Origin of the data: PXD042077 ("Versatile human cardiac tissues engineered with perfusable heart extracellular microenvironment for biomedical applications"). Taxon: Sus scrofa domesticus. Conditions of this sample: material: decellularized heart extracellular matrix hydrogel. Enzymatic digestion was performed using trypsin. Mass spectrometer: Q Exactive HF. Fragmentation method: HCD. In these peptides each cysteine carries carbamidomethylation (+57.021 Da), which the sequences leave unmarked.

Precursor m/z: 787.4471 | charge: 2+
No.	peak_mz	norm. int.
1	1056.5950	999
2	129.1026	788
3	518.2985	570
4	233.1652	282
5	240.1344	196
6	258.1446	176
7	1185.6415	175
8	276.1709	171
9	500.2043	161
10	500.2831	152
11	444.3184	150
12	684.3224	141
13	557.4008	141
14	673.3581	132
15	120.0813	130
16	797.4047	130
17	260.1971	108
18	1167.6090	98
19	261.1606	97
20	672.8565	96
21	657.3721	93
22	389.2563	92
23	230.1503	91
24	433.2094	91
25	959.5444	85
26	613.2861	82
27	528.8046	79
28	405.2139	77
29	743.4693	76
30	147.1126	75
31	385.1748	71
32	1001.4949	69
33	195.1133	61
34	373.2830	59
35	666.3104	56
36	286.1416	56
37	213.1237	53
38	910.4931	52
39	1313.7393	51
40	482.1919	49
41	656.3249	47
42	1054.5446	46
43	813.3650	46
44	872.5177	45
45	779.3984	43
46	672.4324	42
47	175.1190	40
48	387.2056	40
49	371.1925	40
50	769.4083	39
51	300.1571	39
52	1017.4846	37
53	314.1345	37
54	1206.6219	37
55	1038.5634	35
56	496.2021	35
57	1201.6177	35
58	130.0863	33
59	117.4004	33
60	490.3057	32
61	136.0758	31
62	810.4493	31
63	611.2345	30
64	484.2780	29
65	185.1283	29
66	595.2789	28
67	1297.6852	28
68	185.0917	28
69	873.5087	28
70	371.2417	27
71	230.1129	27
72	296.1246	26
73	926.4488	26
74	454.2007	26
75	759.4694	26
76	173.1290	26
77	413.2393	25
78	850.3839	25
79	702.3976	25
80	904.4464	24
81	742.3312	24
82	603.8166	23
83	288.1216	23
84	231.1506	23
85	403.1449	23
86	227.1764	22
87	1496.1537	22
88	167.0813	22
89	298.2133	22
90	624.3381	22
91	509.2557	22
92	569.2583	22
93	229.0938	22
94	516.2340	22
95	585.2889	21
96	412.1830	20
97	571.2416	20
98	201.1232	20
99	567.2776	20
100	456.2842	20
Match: LFKEPSEADIALLK, 0.99
Molecular formula: C73H120N16O22; Theoretical neutral mass: 1572.8763 Da; Share of listed intensity explained: 73%; Bonds covered: 12 of 13; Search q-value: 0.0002; Observed mass: 1572.880 Da; Residues the ladder does not order: L1-F2
Explained peaks:
m/z 120.08: immonium F
m/z 129.10: y1-H2O
m/z 130.09: y1-NH3
m/z 147.11: y1
m/z 167.08: internal PS-H2O
m/z 185.09: internal PS
m/z 185.13: internal IA
m/z 227.18: internal LL
m/z 230.15: internal KE-CO
m/z 233.17: a2
m/z 240.13: internal KE-H2O
m/z 258.14: internal KE
m/z 260.20: y2
m/z 261.16: b2
m/z 276.17: internal FK
m/z 288.12: internal SEA
m/z 296.12: internal EPS-H2O
m/z 298.21: internal IAL
m/z 300.16: internal ADI
m/z 314.13: internal EPS
m/z 371.19: internal ADIA
m/z 371.24: b3-H2O
m/z 373.28: y3
m/z 385.17: internal PSEA
m/z 387.21: internal FKE-H2O
m/z 389.26: b3
m/z 403.14: internal SEAD
m/z 405.21: internal FKE
m/z 413.24: internal DIAL
m/z 444.32: y4
m/z 490.31: a4
m/z 500.20: internal PSEAD
m/z 500.28: b4-H2O
m/z 509.26: b9++
m/z 518.30: b4
m/z 528.80: y10++
m/z 557.40: y5
m/z 613.29: internal PSEADI
m/z 657.37: y12++
m/z 672.43: y6
m/z 743.47: y7
m/z 872.52: y8
m/z 959.54: y9
m/z 1017.48: b9
m/z 1056.60: y10
m/z 1185.64: y11
m/z 1201.62: b11
m/z 1297.69: b12-NH3
m/z 1313.74: y12